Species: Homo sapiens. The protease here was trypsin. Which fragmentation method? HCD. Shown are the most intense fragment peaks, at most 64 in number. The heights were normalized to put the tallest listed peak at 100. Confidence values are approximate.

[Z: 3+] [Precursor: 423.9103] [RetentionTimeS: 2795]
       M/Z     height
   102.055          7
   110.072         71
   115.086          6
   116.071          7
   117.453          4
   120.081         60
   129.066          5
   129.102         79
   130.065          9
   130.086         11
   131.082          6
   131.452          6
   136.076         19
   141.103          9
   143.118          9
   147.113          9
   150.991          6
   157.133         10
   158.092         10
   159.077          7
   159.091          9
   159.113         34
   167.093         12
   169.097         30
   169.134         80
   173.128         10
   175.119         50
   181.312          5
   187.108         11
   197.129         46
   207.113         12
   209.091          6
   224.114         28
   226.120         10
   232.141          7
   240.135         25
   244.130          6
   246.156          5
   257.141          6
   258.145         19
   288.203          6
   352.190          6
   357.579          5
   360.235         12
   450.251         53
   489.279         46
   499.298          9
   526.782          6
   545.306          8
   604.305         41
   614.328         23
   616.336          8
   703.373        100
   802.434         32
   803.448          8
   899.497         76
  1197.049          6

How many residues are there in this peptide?
A total of 12 residues.

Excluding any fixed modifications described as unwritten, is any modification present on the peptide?
Negative.

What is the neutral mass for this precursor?
M = (m/z − 1.00728) × 3 = 1268.709 Da.

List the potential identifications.
VSALPVVDEKGR
Assignment confidence: 99%

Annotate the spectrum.
102.06	E immonium
131.08	int SA-CO
158.09	y1-NH3
159.08	int SA
159.11	a2
169.10	b2-H2O
169.13	int PV-CO
175.12	y1
187.11	b2
197.13	int PV
232.14	y2
240.14	b3-H2O
258.15	b3
352.19	y6 2+
360.24	y3
450.25	y8 2+
489.28	y4
604.31	y5
703.37	y6
899.50	y8

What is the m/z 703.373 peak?
The ion at m/z 703.373 is y6, corresponding to the last 6 residues (VDEKGR), charge 1+.

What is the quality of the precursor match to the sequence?
The calculated value is m/z 423.9102, and the resulting error is +0.2 ppm.

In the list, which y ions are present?
y1, y2, y3, y4, y5, y6 and y8.